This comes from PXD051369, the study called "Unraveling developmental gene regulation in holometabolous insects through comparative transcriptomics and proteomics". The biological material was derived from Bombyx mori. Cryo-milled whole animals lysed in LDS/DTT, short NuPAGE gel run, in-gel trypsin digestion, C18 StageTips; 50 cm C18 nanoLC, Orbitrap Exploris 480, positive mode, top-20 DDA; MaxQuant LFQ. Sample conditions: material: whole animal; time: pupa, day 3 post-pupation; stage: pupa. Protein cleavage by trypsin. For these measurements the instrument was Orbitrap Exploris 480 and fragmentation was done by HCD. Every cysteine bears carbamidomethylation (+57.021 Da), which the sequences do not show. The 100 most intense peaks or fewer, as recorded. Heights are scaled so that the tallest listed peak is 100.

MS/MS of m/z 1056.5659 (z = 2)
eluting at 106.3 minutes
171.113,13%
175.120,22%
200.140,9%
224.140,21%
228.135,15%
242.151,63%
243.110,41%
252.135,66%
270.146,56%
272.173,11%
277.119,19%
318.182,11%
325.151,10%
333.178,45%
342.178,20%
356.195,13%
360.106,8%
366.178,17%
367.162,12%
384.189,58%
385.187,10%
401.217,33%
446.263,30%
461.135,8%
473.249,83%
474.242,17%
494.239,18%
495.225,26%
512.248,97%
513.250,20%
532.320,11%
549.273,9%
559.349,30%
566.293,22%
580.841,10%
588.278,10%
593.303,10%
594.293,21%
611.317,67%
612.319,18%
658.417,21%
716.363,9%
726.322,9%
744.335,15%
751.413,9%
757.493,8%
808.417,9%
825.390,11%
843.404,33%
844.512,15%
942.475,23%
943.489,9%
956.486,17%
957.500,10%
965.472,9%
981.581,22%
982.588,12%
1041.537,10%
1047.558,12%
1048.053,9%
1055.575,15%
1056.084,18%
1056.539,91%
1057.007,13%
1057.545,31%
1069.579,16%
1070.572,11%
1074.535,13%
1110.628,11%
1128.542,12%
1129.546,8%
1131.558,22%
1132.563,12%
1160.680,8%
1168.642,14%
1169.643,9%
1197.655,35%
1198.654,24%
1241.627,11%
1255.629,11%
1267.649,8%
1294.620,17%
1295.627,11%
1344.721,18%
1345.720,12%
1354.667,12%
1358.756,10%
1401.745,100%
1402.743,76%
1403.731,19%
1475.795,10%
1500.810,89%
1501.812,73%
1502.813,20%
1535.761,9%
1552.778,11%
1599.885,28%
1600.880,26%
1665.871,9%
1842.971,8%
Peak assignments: -
First choice: unassigned